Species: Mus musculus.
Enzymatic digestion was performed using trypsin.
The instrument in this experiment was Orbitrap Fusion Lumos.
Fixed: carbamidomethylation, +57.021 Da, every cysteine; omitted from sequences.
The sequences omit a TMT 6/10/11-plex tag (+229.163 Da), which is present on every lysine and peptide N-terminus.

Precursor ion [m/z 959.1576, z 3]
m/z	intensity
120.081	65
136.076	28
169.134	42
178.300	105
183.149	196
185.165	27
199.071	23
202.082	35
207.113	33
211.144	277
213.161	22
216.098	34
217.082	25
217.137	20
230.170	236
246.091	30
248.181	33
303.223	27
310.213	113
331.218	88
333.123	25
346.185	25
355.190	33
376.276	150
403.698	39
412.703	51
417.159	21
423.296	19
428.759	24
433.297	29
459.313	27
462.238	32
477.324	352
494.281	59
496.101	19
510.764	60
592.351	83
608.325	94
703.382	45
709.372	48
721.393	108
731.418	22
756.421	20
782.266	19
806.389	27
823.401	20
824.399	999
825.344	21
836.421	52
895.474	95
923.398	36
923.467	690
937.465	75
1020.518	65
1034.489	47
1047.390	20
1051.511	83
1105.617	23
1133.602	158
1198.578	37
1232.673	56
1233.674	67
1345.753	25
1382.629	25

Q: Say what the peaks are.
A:
mz,ion
376.276,y1+
477.324,y2+
592.351,y3+
721.393,y4+
836.421,y5+
937.465,y6+
1051.511,y7+
1198.578,y8+
331.218,b1+
494.281,b2+
608.325,b3+
709.372,b4+
824.399,b5+
923.467,b6+
1020.518,b7+
1133.602,b8+
1232.673,b9+
1345.753,b10+
459.313,y2-H2O+
703.382,y4-H2O+
1034.489,y7-NH3+
1382.629,y10-NH3+
806.389,b5-H2O+
303.223,a1+
895.474,a6+
1105.617,a8+
183.149,int. PL-CO
185.165,int. LV-CO
199.071,int. TD-H2O
202.082,int. NS
211.144,int. PL
213.161,int. LV
216.098,int. NT
217.082,int. TD
246.091,int. MN
310.213,int. VPL
333.123,int. MNS
423.296,int. PLVL
120.081,immonium F
136.076,immonium Y
230.170,tag ion
1233.674,b9+ iso1

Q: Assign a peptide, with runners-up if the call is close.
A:
- TYNTDVPLVLMNSFNTDEDTK | very strong